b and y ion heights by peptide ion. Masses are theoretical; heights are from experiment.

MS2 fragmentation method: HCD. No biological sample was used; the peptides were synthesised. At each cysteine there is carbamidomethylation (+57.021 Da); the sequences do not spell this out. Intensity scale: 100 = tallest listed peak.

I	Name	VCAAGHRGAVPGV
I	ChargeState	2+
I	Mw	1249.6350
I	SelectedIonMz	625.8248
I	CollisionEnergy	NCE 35
|| Ion m/z || Abund || label ||
|| 118.086 || 1 || y1 ||
|| 175.108 || 3 || y2 ||
|| 260.106 || 20 || b2 ||
|| 272.160 || 100 || y3 ||
|| 331.143 || 11 || b3 ||
|| 371.229 || 2 || y4 ||
|| 402.181 || 1 || b4 ||
|| 405.195 || 4 || b8²⁺ ||
|| 440.714 || 22 || b9²⁺ ||
|| 490.248 || 9 || b10²⁺ ||
|| 567.285 || 3 || b12²⁺ ||
|| 576.291 || 3 || y12²⁺ ||
|| 655.389 || 3 || y7 ||
|| 752.362 || 3 || b7 ||
|| 792.448 || 5 || y8 ||
|| 809.384 || 2 || b8 ||
|| 849.469 || 15 || y9 ||
|| 880.421 || 31 || b9 ||
|| 920.506 || 20 || y10 ||
|| 979.489 || 44 || b10 ||
|| 991.543 || 43 || y11 ||
|| 1133.563 || 1 || b12 ||
|| 1151.574 || 5 || y12 ||

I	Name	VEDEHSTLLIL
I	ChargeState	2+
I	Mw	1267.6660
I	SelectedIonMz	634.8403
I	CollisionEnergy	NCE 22
|| Ion m/z || Abund || label ||
|| 132.102 || 8 || y1 ||
|| 229.118 || 2 || b2 ||
|| 245.186 || 30 || y2 ||
|| 358.270 || 2 || y3 ||
|| 456.209 || 3 || b8²⁺ ||
|| 512.751 || 35 || b9²⁺ ||
|| 569.293 || 29 || b10²⁺ ||
|| 610.247 || 1 || b5 ||
|| 697.279 || 1 || b6 ||
|| 798.326 || 2 || b7 ||
|| 911.411 || 18 || b8 ||
|| 1024.495 || 100 || b9 ||
|| 1040.562 || 2 || y9 ||
|| 1137.579 || 15 || b10 ||

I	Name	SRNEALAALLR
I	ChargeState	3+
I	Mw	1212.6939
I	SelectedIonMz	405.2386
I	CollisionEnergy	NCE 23
|| Ion m/z || Abund || label ||
|| 175.119 || 4 || y1 ||
|| 201.147 || 2 || y3²⁺ ||
|| 236.666 || 5 || y4²⁺ ||
|| 244.117 || 4 || b4²⁺ ||
|| 244.140 || 1 || b2 ||
|| 272.184 || 12 || y5²⁺ ||
|| 279.635 || 17 || b5²⁺ ||
|| 288.203 || 17 || y2 ||
|| 328.726 || 5 || y6²⁺ ||
|| 336.177 || 10 || b6²⁺ ||
|| 371.696 || 8 || b7²⁺ ||
|| 401.287 || 40 || y3 ||
|| 407.214 || 3 || b8²⁺ ||
|| 472.324 || 73 || y4 ||
|| 487.226 || 21 || b4 ||
|| 543.361 || 100 || y5 ||
|| 558.263 || 87 || b5 ||
|| 656.445 || 20 || y6 ||
|| 671.347 || 47 || b6 ||
|| 727.482 || 1 || y7 ||
|| 742.384 || 15 || b7 ||
|| 813.421 || 6 || b8 ||

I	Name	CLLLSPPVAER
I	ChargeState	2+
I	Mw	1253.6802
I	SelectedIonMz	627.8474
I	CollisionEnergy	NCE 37
|| Ion m/z || Abund || label ||
|| 175.119 || 23 || y1 ||
|| 274.122 || 96 || b2 ||
|| 286.164 || 1 || y5²⁺ ||
|| 304.162 || 1 || y2 ||
|| 334.690 || 7 || y6²⁺ ||
|| 375.199 || 4 || y3 ||
|| 387.206 || 70 || b3 ||
|| 500.290 || 1 || b4 ||
|| 571.320 || 15 || y5 ||
|| 668.373 || 88 || y6 ||
|| 755.405 || 100 || y7 ||
|| 868.489 || 83 || y8 ||
|| 981.573 || 65 || y9 ||
|| 1094.657 || 3 || y10 ||

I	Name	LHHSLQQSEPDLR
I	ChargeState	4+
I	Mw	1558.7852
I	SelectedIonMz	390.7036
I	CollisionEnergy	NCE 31
|| Ion m/z || Abund || label ||
|| 175.119 || 22 || y1 ||
|| 250.645 || 31 || y4²⁺ ||
|| 251.150 || 21 || b2 ||
|| 288.203 || 100 || y2 ||
|| 294.666 || 5 || b5²⁺ ||
|| 358.696 || 32 || b6²⁺ ||
|| 388.209 || 10 || b3 ||
|| 403.230 || 29 || y3 ||
|| 422.725 || 19 || b7²⁺ ||
|| 466.241 || 10 || b8²⁺ ||
|| 475.241 || 9 || b4 ||
|| 500.283 || 71 || y4 ||
|| 588.325 || 7 || b5 ||
|| 716.384 || 17 || b6 ||

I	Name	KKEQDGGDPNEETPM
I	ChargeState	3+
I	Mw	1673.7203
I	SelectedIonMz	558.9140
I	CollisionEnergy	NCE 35
|| Ion m/z || Abund || label ||
|| 129.102 || 8 || b2²⁺ ||
|| 150.058 || 3 || y1 ||
|| 247.111 || 100 || y2 ||
|| 257.197 || 1 || b2 ||
|| 257.653 || 1 || b4²⁺ ||
|| 315.166 || 1 || b5²⁺ ||
|| 343.677 || 1 || b6²⁺ ||
|| 348.159 || 3 || y3 ||
|| 372.188 || 1 || b7²⁺ ||
|| 386.240 || 1 || b3 ||
|| 429.701 || 5 || b8²⁺ ||
|| 478.228 || 1 || b9²⁺ ||
|| 535.249 || 3 || b10²⁺ ||
|| 599.770 || 5 || b11²⁺ ||
|| 629.325 || 2 || b5 ||
|| 664.292 || 4 || b12²⁺ ||
|| 686.347 || 1 || b6 ||
|| 714.815 || 4 || b13²⁺ ||
|| 743.368 || 1 || b7 ||
|| 858.395 || 7 || b8 ||
|| 955.448 || 1 || b9 ||
|| 1069.491 || 1 || b10 ||
|| 1198.533 || 1 || b11 ||

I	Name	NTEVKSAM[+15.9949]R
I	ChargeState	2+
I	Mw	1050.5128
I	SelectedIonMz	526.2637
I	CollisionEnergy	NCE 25
|| Ion m/z || Abund || label ||
|| 175.119 || 24 || y1 ||
|| 216.098 || 88 || b2 ||
|| 322.154 || 4 || y2 ||
|| 345.140 || 66 || b3 ||
|| 354.197 || 14 || y6²⁺ ||
|| 393.191 || 17 || y3 ||
|| 418.718 || 56 || y7²⁺ ||
|| 444.209 || 49 || b4 ||
|| 469.242 || 63 || y8²⁺ ||
|| 480.223 || 90 || y4 ||
|| 572.304 || 4 || b5 ||
|| 608.318 || 100 || y5 ||
|| 659.336 || 4 || b6 ||
|| 707.387 || 87 || y6 ||
|| 836.429 || 59 || y7 ||
|| 877.408 || 6 || b8 ||

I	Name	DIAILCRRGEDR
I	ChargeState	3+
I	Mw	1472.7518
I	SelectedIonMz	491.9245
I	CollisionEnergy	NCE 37
|| Ion m/z || Abund || label ||
|| 175.119 || 100 || y1 ||
|| 229.118 || 60 || b2 ||
|| 290.146 || 35 || y2 ||
|| 300.155 || 26 || b3 ||
|| 316.659 || 6 || y5²⁺ ||
|| 413.239 || 2 || b4 ||
|| 419.188 || 1 || y3 ||
|| 476.210 || 14 || y4 ||
|| 499.782 || 2 || b8²⁺ ||
|| 531.267 || 3 || y8²⁺ ||
|| 587.809 || 3 || y9²⁺ ||
|| 592.814 || 22 || b10²⁺ ||
|| 623.328 || 8 || y10²⁺ ||
|| 650.327 || 21 || b11²⁺ ||